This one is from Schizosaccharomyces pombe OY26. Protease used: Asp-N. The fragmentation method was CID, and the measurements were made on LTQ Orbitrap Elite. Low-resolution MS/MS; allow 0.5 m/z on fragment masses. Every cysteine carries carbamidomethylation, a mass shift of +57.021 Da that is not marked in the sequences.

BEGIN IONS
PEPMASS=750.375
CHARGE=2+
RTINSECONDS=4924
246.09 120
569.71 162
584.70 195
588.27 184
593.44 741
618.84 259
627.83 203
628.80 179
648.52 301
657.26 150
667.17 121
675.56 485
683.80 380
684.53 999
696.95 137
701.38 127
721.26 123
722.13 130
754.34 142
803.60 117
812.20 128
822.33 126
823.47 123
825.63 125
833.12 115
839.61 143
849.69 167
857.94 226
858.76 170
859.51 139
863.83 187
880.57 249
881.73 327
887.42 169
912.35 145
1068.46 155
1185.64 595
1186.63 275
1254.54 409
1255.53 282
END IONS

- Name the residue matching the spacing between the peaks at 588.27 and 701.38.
  Gap 113.11: leucine or isoleucine (L/I), residue mass 113.08.

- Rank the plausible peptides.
  DAQPNDSALRSVLN (99%)

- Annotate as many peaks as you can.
  246.09 y2, 588.27 y5, 701.38 y6, 1185.64 y11, 593.44 y11(2+), 657.26 y12(2+), 912.35 b9, 1068.46 b10, 1254.54 b12, 627.83 b12(2+), 684.53 b13(2+), 754.34 y7-H2O, 648.52 y12-H2O(2+), 1186.63 y11 iso1, 1255.53 b12 iso1

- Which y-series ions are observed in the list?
  y2, y5, y6, y11 and y12.

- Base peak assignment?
  The peak at m/z 684.53 is assigned to b13(2+), which represents the first 13 residues (DAQPNDSALRSVL), charge 2+.

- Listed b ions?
  b9, b10, b12 and b13.

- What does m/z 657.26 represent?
  m/z 657.26 is assigned as y12(2+), that is, the last 12 residues (QPNDSALRSVLN), charge 2+.